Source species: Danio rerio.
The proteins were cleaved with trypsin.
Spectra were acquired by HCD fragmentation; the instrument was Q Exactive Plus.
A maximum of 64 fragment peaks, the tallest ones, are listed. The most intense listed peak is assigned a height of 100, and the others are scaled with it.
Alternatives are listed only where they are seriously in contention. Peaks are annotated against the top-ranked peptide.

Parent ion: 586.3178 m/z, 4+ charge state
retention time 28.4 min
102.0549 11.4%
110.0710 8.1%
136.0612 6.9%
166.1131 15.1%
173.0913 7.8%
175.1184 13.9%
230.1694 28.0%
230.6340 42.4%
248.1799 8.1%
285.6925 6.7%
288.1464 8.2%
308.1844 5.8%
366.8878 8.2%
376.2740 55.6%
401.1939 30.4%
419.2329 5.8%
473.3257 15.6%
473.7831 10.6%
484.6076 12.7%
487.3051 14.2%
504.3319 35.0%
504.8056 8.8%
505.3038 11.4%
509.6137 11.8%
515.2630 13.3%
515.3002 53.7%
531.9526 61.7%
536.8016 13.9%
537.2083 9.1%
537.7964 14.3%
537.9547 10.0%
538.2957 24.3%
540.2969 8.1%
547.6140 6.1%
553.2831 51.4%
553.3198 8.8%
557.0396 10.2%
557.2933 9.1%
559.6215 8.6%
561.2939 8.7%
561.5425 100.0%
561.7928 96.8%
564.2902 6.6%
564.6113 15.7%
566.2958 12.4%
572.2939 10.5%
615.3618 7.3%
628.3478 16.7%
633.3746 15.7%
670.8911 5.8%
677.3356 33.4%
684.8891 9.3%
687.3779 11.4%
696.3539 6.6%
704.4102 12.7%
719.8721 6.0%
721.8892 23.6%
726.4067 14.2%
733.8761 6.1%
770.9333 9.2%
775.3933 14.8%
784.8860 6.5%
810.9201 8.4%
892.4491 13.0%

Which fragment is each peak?
y1 +K(tmt) 376.2740, y2 +Q 504.3319, y3 +E 633.3746, y4 +A 704.4102, b4 2+ 473.7831, b5 2+ +T(ph) 564.2902, b7 2+ +PE 677.3356, b8 2+ +I 733.8761, y2-NH3 487.3051, y3-H2O 615.3618, y3-H2O 2+ 308.1844, y4-NH3 687.3779, b5-H3PO4 2+ 515.3002, b8-H3PO4 2+ 684.8891, b9-H2O 2+ 775.3933, b10-H3PO4 2+ 770.9333, b10-H2O 2+ 810.9201, E immonium 102.0549, intact tag 230.1694

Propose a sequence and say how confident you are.
1. (tmt)-TEEK(tmt)T(ph)PEITAAEQK(tmt) [0.95]

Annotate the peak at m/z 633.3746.
Ion: y3. m/z: 633.3746. Corresponds to the last 3 residues (EQK), charge 1+.

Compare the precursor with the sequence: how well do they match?
The theoretical value, m/z 586.3169, yields a relative error of +1.5 ppm.

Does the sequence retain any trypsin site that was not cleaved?
n = 1; after K4.